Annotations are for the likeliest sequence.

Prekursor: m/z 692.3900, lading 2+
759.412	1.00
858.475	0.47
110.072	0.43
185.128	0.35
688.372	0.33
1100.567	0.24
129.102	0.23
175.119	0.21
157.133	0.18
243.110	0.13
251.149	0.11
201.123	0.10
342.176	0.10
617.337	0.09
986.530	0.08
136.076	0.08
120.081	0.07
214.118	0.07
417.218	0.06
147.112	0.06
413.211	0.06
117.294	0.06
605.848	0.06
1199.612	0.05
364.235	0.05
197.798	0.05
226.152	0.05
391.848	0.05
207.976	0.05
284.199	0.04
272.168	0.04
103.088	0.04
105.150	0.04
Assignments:
175.119 y(1)+
417.218 y(3)+
617.337 y(5)+
688.372 y(6)+
759.412 y(7)+
858.475 y(8)+
986.530 y(9)+
1100.567 y(10)+
185.128 b(2)+
284.199 b(3)+
157.133 a(2)+
201.123 internal TV
214.118 internal VN
243.110 internal NQ
342.176 internal VNQ
413.211 internal NQVA
Likeliest peptide: ALVNQVAATVQNR, near certain
Chemical formula: C58H102N20O19; Monoisotopic mass: 1382.7630 Da; Matched intensity: 70%; Bond coverage: 9 of 12; Residues whose order the peaks leave open: A1-L2, T9-V10, Q11-N12

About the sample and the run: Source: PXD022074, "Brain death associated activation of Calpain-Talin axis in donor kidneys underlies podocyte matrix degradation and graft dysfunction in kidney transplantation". Organism: Homo sapiens. Conditions of this sample: run type: fraction series; material: kidney cortex biopsy, pooled; fraction: gel slice 05. The proteins underwent trypsin digestion. Data acquired on Q Exactive HF.